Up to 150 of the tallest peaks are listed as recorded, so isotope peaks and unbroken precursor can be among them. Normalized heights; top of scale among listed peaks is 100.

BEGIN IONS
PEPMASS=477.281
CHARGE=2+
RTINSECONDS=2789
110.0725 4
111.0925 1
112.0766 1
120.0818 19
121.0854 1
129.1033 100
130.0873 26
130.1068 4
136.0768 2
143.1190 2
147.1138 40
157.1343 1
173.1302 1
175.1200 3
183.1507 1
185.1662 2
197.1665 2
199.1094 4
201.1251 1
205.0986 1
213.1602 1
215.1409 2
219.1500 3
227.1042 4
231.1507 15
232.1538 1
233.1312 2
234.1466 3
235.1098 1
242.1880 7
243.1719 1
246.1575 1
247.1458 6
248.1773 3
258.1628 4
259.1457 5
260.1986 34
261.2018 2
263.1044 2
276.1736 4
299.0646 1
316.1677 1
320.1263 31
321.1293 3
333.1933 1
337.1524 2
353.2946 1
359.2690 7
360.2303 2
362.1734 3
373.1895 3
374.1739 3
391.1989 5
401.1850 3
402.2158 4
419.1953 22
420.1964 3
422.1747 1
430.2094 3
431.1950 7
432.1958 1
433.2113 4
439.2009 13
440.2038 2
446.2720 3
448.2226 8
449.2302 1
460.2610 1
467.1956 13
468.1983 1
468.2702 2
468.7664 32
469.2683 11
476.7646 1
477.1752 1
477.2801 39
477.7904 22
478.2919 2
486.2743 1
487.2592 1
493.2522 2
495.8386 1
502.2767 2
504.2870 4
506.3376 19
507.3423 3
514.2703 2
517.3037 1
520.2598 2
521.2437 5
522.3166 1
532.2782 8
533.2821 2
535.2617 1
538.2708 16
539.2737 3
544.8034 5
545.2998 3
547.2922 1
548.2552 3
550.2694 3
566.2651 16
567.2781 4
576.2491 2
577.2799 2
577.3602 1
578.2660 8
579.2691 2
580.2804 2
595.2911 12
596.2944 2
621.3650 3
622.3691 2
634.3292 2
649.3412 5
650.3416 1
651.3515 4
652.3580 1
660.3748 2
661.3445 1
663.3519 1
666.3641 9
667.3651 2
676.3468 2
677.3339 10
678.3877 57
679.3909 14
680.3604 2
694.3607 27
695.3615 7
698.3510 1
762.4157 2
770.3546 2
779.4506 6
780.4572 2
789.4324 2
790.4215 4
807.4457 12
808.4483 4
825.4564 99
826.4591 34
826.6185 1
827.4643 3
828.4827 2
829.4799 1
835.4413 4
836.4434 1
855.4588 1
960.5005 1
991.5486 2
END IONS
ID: KFGDFVLK
How sure: confident, 99%
Elemental formula: C47H72N10O11
Share of listed intensity explained: 76%
Bond coverage: 7 of 7
Protein: Uridine 5'-monophosphate synthase (UMPS, P11172)
Species: Homo sapiens
Precursor neutral mass: 952.547 Da
Order taken from the database: none
Peak labels: {"120.08": "imm F", "121.09": "imm F+i", "129.10": "y1-H2O", "130.09": "y1-NH3", "130.11": "y1-H2O+i", "147.11": "y1", "185.17": "internal-VL-CO", "205.10": "internal-FG", "213.16": "internal-VL", "219.15": "internal-FV-CO", "235.11": "internal-DF-CO", "242.19": "y2-H2O", "243.17": "y2-NH3", "247.15": "internal-FV", "248.18": "a2", "258.16": "b2-H2O", "259.15": "b2-NH3", "260.20": "y2", "261.20": "y2+i", "263.10": "internal-DF", "276.17": "b2", "316.17": "b3-NH3", "320.13": "internal-FGD", "321.13": "internal-FGD+i", "333.19": "b3", "359.27": "y3", "360.23": "internal-FVL", "362.17": "internal-DFV", "419.20": "internal-GDFV", "420.20": "internal-GDFV+i", "430.21": "b4-H2O", "431.20": "b4-NH3", "432.20": "b4-NH3+i", "448.22": "b4", "449.23": "b4+i", "467.20": "internal-FGDF", "468.20": "internal-FGDF+i", "468.27": "parent-H2O^2", "468.77": "parent-NH3^2", "469.27": "parent-NH3^2+i", "477.28": "parent^2", "506.34": "y4", "507.34": "y4+i", "577.28": "b5-H2O", "578.27": "b5-NH3", "579.27": "b5-NH3+i", "595.29": "b5", "596.29": "b5+i", "621.37": "y5", "622.37": "y5+i", "660.37": "y6-H2O", "666.36": "a6", "667.37": "a6+i", "676.35": "b6-H2O", "677.33": "b6-NH3", "678.39": "y6", "679.39": "y6+i", "694.36": "b6", "695.36": "b6+i", "779.45": "a7", "780.46": "a7+i", "789.43": "b7-H2O", "790.42": "b7-NH3", "807.45": "b7", "808.45": "b7+i", "825.46": "y7", "826.46": "y7+i", "827.46": "y7+2i"}

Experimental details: Taxonomy: Homo sapiens. Fragmentation = HCD.